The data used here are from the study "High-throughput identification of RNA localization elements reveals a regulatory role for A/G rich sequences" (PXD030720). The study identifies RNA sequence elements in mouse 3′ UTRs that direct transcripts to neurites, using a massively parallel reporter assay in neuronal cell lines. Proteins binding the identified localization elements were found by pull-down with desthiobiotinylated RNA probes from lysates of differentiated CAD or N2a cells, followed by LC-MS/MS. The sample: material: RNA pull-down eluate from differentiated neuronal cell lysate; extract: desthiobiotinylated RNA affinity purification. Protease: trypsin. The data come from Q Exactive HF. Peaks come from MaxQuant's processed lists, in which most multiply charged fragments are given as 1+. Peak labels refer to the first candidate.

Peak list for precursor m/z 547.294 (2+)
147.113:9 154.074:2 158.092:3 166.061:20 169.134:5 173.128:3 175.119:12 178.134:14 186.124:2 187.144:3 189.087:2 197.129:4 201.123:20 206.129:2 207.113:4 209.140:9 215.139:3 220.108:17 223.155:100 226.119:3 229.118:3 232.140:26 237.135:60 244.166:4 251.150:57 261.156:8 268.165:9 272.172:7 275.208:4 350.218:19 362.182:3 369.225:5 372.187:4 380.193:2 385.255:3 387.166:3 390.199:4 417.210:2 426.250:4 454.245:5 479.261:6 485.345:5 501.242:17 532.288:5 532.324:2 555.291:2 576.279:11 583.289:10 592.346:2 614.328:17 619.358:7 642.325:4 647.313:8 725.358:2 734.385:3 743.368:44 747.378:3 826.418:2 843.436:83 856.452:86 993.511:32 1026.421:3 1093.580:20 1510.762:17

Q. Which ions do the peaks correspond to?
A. [(147.113, "y1 +K"), (261.156, "y2 +N"), (390.199, "y3 +E"), (576.279, "y4 +W"), (647.313, "y5 +A"), (843.436, "y7 +PV"), (251.150, "b2 +HI"), (372.187, "y3-H2O"), (223.155, "a2"), (1093.580, "prec"), (268.165, "int PVA"), (387.166, "int AWE"), (454.245, "int PVAW"), (583.289, "int PVAWE")]

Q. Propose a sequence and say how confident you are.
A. {"HIPVAWENK": "high"}
Looks chimeric with: VHIEIGPDGR [z=2] - y1 175.119, y2 232.140, b2 237.135, b3 350.218, b4 479.261, y5 501.242, b5 592.346, y6 614.328, y7 743.368, y8 856.452, y9 993.511